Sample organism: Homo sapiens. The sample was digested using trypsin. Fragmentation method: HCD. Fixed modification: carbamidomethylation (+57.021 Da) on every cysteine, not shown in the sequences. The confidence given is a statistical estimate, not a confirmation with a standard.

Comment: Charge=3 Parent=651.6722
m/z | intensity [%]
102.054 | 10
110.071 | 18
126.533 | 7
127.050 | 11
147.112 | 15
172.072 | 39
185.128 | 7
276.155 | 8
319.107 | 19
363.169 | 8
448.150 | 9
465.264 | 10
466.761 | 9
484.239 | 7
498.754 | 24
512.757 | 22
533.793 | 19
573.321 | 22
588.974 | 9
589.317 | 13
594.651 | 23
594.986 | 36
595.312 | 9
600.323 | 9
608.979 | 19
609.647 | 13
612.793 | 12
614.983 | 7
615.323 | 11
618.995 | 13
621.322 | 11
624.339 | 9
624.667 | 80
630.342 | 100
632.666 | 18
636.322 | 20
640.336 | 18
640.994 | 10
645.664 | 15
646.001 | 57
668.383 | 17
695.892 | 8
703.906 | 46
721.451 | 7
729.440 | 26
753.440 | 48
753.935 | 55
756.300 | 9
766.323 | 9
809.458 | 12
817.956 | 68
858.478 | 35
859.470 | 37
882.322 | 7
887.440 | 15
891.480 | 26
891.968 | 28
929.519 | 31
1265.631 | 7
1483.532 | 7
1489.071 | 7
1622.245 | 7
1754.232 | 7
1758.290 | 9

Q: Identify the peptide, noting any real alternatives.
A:
1. GNM[+15.9949]EVARIHAENAIRQK, probability 99%

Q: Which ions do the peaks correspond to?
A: precursor-CH4SO(3+) (630.342); y14(2+) (817.956); precursor-NH3(3+) (646.001); y13(2+) M+1 (753.935); y13(2+) (753.440); y12(2+) (703.906); b2 (172.072); y15(3+) M+1 (594.986); y7 (858.478); y8 (929.519); y6 (729.440); y15(2+) (891.480); y15(3+) (594.651); b9(2+) (512.757); b3 (319.107); y9(2+) (533.793); Imm-H (110.071); y16(3+) (632.666); y11(2+) (668.383); b8 (887.440); y1 (147.112); precursor-H2O(3+) (645.664); b11(2+) (612.793); y14-NH3(2+) (809.458); Imm-E (102.054); y8(2+) (465.264); b4 (448.150); internal-AI (185.128)